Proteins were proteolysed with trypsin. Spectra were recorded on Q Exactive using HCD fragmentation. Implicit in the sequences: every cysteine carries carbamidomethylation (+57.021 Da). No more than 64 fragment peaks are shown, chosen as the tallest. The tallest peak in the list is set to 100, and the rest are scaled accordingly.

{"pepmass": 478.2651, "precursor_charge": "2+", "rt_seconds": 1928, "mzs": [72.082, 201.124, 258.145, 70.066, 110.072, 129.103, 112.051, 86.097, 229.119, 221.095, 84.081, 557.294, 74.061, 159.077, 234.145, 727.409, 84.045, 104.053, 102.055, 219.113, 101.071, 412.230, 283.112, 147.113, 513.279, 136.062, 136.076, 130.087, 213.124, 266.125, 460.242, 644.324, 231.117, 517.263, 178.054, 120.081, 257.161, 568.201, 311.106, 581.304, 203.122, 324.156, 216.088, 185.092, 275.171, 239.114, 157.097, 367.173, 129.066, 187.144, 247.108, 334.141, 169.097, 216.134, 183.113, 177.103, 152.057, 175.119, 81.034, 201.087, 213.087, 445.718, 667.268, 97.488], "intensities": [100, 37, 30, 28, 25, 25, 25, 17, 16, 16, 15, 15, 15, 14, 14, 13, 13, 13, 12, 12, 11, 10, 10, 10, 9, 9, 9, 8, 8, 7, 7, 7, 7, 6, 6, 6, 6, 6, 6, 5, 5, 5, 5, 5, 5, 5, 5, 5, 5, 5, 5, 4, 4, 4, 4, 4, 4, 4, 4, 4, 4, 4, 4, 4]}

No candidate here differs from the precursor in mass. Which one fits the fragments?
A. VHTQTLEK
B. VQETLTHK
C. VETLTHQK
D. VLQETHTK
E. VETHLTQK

(C)
b and y ions matched: 1 for A, 1 for B, 6 for C, 1 for D and 4 for E.

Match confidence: 99%
Fragment matches:
147.113  y1
275.171  y2
412.230  y3
513.279  y4
727.409  y6
229.119  b2
129.103  y1-18
130.087  y1-17
257.161  y2-18
258.145  y2-17
201.124  a2
367.173  int THQ
72.082  Imm-V
74.061  Imm-T
84.045  Imm-E-18
84.081  Imm-K-17
86.097  Imm-L/I
101.071  Imm-Q
102.055  Imm-E
110.072  Imm-H